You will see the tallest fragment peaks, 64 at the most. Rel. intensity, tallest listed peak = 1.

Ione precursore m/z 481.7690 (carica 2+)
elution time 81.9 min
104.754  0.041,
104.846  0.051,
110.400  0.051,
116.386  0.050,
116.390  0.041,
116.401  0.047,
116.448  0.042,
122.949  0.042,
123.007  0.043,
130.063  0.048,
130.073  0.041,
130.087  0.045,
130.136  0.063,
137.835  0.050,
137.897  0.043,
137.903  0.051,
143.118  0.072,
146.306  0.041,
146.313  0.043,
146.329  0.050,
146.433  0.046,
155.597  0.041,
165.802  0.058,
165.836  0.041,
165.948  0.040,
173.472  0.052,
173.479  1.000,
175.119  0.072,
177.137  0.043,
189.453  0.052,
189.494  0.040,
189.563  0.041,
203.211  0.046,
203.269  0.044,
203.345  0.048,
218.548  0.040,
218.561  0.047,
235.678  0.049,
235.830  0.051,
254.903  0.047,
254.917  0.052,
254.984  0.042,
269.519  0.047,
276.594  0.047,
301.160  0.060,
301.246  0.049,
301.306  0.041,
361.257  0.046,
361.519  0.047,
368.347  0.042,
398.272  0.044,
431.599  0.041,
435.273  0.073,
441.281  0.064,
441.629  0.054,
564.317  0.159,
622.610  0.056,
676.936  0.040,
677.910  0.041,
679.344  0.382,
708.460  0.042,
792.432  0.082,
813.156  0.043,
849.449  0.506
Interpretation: LGIDEFLR
Assignment confidence: 99%
Mods: none | Molecular formula: C44H71N11O13 | Matched intensity: 27% | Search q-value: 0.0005 | Protein: Molybdopterin molybdenumtransferase (moeA, Q726W6) | Position in protein: 343-350 | Organism: Nitratidesulfovibrio vulgaris | Residues the ladder does not order: F6-L7
Assigned peaks:
143.12	a2
175.12	y1
435.27	y3
564.32	y4
679.34	y5
792.43	y6
849.45	y7

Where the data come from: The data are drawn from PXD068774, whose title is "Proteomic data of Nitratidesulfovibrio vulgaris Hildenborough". Derived from Nitratidesulfovibrio vulgaris str. Hildenborough. Recorded for this sample: strain: Hildenborough DSM 644; material: whole cell pellet; treatment: no sulfamethoxazole; dose: 0 µM; medium: hydrogen, acetate, sulfate; time: day 31, late stationary phase; extract: tryptic digest of crude extract. Digestion was done with trypsin. The instrument in this experiment was Orbitrap Fusion; ions were fragmented by HCD.